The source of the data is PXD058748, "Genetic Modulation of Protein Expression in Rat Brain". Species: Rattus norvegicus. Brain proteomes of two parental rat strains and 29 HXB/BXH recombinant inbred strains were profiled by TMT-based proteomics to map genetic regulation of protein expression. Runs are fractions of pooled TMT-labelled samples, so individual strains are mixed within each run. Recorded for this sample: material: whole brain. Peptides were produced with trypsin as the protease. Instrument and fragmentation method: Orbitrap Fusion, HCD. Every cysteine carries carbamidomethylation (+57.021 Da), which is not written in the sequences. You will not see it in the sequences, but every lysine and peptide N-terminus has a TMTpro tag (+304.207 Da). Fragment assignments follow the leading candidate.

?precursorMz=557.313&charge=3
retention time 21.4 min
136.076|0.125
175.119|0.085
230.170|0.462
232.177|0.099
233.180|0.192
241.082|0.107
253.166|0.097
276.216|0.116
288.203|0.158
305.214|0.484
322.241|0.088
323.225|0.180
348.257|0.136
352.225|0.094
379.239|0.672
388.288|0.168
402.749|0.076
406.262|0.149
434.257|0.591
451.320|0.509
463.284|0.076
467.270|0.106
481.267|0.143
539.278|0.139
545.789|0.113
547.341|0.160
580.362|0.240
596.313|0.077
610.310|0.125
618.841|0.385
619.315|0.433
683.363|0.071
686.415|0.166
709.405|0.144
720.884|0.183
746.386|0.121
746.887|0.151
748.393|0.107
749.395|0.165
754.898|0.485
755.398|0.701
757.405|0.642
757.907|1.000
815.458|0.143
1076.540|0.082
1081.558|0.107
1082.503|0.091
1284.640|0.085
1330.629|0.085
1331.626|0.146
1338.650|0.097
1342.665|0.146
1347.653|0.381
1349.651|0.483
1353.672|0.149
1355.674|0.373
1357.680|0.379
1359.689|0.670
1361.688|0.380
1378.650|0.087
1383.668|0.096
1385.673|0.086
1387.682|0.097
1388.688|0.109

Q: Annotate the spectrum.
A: 451.320 y1+ +K; 580.362 y2+ +E; 709.405 y3+ +E; 618.841 y7++; 434.257 b1+ +E; 547.341 b2+ +L; 352.225 b3++ +R; 481.267 b5++ +EE; 545.789 b6++ +E; 610.310 b7++ +E; 686.415 b3-NH3+; 815.458 b4-NH3+; 406.262 a1+; 305.214 tag ion

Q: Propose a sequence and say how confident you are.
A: ELREEEEK
How sure: almost certain, 99%

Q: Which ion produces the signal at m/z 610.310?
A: For m/z 610.310, the assignment is b7++: the first 7 residues (ELREEEE), charge 2+.

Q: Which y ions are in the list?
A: y1, y2, y3 and y7.

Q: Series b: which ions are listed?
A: b1, b2, b3, b5, b6 and b7.

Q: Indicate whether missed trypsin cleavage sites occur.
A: Count: 1. Location: after R3.